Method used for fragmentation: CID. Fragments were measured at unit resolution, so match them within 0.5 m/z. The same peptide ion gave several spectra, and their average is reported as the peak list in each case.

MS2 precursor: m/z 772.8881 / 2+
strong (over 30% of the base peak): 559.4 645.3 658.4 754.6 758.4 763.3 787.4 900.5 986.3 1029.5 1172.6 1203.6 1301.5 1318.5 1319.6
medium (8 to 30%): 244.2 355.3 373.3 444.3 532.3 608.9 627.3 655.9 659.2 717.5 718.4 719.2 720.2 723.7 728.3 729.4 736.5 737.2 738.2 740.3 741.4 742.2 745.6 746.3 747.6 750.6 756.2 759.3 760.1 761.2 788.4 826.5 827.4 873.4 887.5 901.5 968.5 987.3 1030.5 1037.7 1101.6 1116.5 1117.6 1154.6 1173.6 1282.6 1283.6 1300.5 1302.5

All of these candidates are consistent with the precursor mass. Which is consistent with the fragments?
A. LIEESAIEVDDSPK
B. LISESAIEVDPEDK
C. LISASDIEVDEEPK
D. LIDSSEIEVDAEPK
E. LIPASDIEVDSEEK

The peptide is LIDSSEIEVDAEPK (D).

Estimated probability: 99%
Identified fragments:
244.2: y2
373.3: y3
444.3: y4
559.4: y5
658.4: y6
787.4: y7
900.5: y8
1029.5: y9
1116.5: y10
1203.6: y11
1318.5: y12
645.3: b6
758.4: b7
887.5: b8
1101.6: b10
1172.6: b11
1301.5: b12
627.3: b6-H2O
968.5: b9-H2O
1154.6: b11-H2O
1283.6: b12-H2O
759.3: b7 isotope
788.4: y7 isotope
901.5: y8 isotope
1030.5: y9 isotope
1117.6: y10 isotope
1173.6: b11 isotope
1302.5: b12 isotope
1319.6: y12 isotope